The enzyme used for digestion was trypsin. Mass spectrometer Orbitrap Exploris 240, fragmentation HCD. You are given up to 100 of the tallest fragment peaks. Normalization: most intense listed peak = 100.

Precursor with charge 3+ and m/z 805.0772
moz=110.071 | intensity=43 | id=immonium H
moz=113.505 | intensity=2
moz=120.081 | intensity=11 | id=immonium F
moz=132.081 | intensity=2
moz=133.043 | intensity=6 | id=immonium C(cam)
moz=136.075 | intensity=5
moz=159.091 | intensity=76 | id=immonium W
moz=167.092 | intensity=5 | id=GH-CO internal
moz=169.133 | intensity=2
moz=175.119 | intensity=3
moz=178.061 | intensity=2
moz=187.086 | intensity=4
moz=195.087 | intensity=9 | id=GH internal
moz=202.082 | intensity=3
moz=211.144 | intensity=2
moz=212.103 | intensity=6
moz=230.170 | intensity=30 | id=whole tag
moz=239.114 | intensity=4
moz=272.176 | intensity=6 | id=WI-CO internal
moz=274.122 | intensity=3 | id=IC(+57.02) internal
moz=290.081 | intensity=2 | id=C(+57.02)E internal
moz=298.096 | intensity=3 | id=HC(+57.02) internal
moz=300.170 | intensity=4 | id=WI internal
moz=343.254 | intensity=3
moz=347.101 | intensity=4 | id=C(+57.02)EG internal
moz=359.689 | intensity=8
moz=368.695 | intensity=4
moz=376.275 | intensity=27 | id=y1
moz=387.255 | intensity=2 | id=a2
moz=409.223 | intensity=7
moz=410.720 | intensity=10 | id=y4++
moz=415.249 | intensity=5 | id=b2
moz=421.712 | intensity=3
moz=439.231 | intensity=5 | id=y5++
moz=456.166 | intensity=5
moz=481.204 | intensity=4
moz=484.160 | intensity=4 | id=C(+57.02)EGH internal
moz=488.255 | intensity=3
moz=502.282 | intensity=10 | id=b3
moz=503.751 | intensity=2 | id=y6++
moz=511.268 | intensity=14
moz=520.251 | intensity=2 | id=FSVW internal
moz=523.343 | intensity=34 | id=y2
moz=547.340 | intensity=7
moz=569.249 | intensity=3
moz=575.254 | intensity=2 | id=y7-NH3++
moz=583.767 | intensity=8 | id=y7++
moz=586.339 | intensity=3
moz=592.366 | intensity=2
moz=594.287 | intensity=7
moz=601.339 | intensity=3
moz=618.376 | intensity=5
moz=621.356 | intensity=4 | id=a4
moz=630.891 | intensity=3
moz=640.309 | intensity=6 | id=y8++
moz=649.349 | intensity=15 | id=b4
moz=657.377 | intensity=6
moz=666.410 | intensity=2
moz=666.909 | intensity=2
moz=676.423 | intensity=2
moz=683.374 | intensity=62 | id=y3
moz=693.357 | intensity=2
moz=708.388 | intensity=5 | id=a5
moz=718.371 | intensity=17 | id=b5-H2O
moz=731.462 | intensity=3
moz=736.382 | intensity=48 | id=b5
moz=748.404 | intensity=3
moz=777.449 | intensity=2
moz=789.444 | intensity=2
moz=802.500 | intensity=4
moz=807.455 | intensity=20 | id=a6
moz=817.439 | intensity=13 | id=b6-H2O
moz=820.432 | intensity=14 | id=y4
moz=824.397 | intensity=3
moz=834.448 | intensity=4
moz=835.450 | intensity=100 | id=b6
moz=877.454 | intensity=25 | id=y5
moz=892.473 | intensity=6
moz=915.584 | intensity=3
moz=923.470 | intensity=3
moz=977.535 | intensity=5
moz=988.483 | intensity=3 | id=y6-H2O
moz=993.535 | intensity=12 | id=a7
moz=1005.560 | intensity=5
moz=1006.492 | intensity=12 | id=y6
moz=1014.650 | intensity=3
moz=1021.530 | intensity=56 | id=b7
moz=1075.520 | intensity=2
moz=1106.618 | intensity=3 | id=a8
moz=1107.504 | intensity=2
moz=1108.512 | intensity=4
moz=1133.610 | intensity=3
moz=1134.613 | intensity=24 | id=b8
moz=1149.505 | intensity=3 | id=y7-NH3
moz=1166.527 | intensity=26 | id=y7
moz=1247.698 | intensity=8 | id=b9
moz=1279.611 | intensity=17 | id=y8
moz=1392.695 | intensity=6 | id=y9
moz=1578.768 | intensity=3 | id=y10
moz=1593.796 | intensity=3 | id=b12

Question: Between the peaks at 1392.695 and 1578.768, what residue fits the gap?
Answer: Gap of 186.073 observed, consistent with residue mass 186.079 for tryptophan (W).

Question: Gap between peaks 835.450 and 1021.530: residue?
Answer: The distance between the peaks is 186.080, which fits the residue mass of tryptophan (W), 186.079.

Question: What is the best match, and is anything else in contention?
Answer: (+229.16)-GQSFSVWIIC(+57.02)EGHC(+57.02)FK(+229.16)
Match confidence: 0.99

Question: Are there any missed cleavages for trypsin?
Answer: Zero missed sites.

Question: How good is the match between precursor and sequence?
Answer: -1.1 ppm, based on a calculated m/z of 805.0781.

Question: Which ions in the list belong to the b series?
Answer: b2, b3, b4, b5, b6, b7, b8, b9 and b12.